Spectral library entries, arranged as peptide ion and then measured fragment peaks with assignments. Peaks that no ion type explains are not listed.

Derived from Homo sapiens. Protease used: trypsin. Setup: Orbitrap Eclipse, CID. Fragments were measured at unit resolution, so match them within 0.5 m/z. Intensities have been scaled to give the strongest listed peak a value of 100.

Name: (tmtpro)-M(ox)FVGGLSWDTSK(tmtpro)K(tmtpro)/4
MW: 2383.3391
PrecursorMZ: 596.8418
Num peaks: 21
442.5 27 y2^2
451.4 100 y1
463.4 18 b6^2
497.9 11 b7-H2O^2
506.9 31 b7^2
536.5 47 y4^2
563.2 9 y10^3
645.5 17 y12^3
657.4 12 b9^2
678.1 17 y6-H2O^2
687.0 34 y6^2
698.6 14 b3
708.1 59 b10^2
721.6 13 y7-H2O^2
730.6 35 y7^2
742.5 20 b11-H2O^2
755.5 4 b4
812.6 21 b5
844.0 8 y10^2
925.7 21 b6
1012.7 13 b7
Reliability: 99%

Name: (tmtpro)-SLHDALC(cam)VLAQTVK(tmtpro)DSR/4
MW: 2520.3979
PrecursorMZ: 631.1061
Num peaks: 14
262.1 13 y2
379.3 72 b4^2
414.9 74 b5^2
471.5 43 b6^2
505.5 18 b2 or y6^2
551.2 86 b7^2
605.2 32 y8^2
661.8 44 y9^2
710.9 56 y10^2 or y16^3
756.8 13 b11^2
791.2 100 y11^2
807.6 30 b12^2
883.0 17 y13^2
940.6 21 y14^2
Reliability: 99%